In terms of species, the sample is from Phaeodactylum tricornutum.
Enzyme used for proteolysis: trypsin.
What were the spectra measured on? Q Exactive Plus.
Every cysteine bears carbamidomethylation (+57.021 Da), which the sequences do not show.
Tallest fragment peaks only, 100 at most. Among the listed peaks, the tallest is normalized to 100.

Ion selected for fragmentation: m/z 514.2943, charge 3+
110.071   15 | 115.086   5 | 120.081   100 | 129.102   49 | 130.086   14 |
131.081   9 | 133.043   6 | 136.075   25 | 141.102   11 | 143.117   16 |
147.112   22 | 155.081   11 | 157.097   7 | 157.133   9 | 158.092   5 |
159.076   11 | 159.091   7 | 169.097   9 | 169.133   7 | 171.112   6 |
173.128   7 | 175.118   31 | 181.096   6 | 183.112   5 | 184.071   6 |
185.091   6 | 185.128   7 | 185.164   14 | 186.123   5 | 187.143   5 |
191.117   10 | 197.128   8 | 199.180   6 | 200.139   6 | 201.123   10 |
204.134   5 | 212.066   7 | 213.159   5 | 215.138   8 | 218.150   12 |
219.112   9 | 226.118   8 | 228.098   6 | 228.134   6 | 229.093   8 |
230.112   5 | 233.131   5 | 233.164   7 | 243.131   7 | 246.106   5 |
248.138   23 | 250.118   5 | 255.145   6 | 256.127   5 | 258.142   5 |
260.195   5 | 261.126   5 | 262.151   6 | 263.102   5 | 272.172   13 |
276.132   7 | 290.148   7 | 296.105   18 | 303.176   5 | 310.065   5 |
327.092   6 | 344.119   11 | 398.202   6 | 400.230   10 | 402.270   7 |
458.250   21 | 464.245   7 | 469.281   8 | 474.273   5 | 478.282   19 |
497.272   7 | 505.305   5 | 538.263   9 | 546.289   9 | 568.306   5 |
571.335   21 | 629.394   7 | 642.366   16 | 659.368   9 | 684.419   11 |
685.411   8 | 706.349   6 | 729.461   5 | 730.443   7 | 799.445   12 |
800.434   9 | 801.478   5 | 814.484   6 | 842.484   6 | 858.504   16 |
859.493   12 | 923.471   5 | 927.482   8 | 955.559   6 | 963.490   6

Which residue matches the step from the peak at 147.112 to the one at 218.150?
A residue mass of 71.037, that of alanine (A), matches the observed gap of 71.038.

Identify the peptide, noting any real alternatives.
  SGTLGVAPGATNIALAK 99%

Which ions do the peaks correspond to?
ion	m/z
y1-H2O+	129.102
y1+	147.112
y10++	478.282
y9+	858.504
y1-NH3+	130.086
y2+	218.150
y2-NH3+	201.123
y10-H2O++	469.281
y7+	730.443
b6-H2O+	497.272
y6+	629.394
y4+	402.270
b3-H2O+	228.098
b5-H2O+	398.202
y2-H2O+	200.139
y10+	955.559
y8+	801.478
b7-H2O+	568.306
b3+	246.106
Another precursor seems to contribute: CYFDISIGGKPAGR, charge 3, m/z 514.26; its peaks: y1+ 175.118, y3+ 303.176, y4+ 400.230, y7+ 642.366, y9+ 842.484